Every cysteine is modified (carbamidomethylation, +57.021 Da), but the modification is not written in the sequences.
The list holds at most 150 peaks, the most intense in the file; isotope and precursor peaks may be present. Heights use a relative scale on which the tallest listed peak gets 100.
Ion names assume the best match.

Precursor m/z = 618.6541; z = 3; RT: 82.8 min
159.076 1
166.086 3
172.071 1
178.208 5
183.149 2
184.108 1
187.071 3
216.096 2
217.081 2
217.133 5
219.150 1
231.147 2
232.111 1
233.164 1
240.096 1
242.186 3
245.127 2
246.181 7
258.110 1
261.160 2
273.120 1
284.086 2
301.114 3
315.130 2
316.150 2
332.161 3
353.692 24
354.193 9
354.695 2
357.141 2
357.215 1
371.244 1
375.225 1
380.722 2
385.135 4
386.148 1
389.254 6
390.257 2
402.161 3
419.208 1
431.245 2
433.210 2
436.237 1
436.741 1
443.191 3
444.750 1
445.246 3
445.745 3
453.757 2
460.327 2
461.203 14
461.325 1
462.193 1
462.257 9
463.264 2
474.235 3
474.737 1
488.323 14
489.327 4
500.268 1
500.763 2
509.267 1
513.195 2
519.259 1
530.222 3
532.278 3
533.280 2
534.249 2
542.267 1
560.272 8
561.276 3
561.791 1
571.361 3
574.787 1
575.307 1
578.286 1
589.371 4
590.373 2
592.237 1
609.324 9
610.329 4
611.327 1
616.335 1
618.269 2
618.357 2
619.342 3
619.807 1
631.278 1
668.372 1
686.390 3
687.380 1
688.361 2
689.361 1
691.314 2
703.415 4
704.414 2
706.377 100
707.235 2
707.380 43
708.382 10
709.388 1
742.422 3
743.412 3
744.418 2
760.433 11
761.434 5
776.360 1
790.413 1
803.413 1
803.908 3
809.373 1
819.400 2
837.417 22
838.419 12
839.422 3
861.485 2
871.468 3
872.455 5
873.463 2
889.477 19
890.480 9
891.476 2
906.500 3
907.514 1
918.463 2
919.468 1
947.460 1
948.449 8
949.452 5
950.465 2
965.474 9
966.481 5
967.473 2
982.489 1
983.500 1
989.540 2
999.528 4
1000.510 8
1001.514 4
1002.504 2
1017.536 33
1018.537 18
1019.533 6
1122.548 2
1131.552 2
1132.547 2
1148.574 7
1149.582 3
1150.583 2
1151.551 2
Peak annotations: 159.076 (internal GE-28), 172.071 (internal NG), 187.071 (internal GE), 216.096 (internal TN), 217.081 (internal SE), 217.133 (internal PF-28), 233.164 (internal LF-28), 240.096 (internal EQ-18), 242.186 (b2), 245.127 (internal PF), 246.181 (y2), 258.110 (internal EQ), 261.160 (internal LF), 273.120 (internal TNG), 301.114 (internal NGE), 315.130 (internal GEQ), 316.150 (internal SEV), 332.161 (internal PFS), 353.692 (y6^2+), 354.193 (y6^2+ iso1), 354.695 (y6^2+ iso2), 357.215 (y3-18), 371.244 (b3-18), 375.225 (y3), 380.722 (b7^2+), 389.254 (b3), 390.257 (b3 iso1), 402.161 (internal TNGE), 419.208 (y7^2+), 436.237 (b8-18^2+), 445.246 (b8^2+), 445.745 (b8^2+ iso1), 460.327 (a4), 461.203 (internal PFSE), 462.257 (y4), 463.264 (y4 iso1), 474.235 (y8-18^2+), 474.737 (y8-18^2+ iso1), 488.323 (b4), 489.327 (b4 iso1), 500.268 (b9-18^2+), 500.763 (b9-17^2+), 509.267 (b9^2+), 560.272 (internal PFSEV), 561.276 (internal PFSEV iso1), 571.361 (b5-18), 574.787 (b10^2+), 589.371 (b5), 590.373 (b5 iso1), 609.324 (y5), 610.329 (y5 iso1), 611.327 (y5 iso2), 686.390 (b6-17), 688.361 (y6-18), 689.361 (y6-18 iso1), 703.415 (b6), 704.414 (b6 iso1), 706.377 (y6), 707.380 (y6 iso1), 708.382 (y6 iso2), 709.388 (y6 iso3), 742.422 (b7-18), 743.412 (b7-17), 744.418 (b7-17 iso1), 760.433 (b7), 761.434 (b7 iso1), 819.400 (y7-18), 837.417 (y7), 838.419 (y7 iso1), 839.422 (y7 iso2), 861.485 (a8), 871.468 (b8-18), 872.455 (b8-17), 873.463 (b8-17 iso1), 889.477 (b8), 890.480 (b8 iso1), 891.476 (b8 iso2), 947.460 (y8-18), 948.449 (y8-17), 949.452 (y8-17 iso1), 965.474 (y8), 966.481 (y8 iso1), 989.540 (a9), 999.528 (b9-18), 1000.510 (b9-17), 1001.514 (b9-17 iso1), 1017.536 (b9), 1018.537 (b9 iso1), 1019.533 (b9 iso2), 1131.552 (b10-17), 1132.547 (b10-17 iso1), 1148.574 (b10), 1149.582 (b10 iso1), 1150.583 (b10 iso2), 1151.551 (y10)
Putative peptide: KLFVTNGEQMPFSEVK (0.99)
Mods: none | Calculated monoisotopic mass: 1852.9393 Da | Precursor mass error: +0.6 ppm

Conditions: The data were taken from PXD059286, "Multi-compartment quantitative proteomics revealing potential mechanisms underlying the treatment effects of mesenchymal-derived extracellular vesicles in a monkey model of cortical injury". The sample under study is from Macaca mulatta. High Select depletion of abundant plasma proteins, detergent-cocktail extraction, precipitation and on-pellet trypsin digestion (SEPOD); nano-LC on 65 cm CSH C18 column, 180 min gradient, Orbitrap Fusion Lumos DDA, 240k MS1, HCD MS2 in Orbitrap. Sample conditions: material: depleted plasma; health: cortical injury of primary motor cortex; time: 14 days after injury (before second infusion). The digest was prepared with trypsin. Peptides were fragmented with HCD and the spectra were recorded on Orbitrap Fusion Lumos.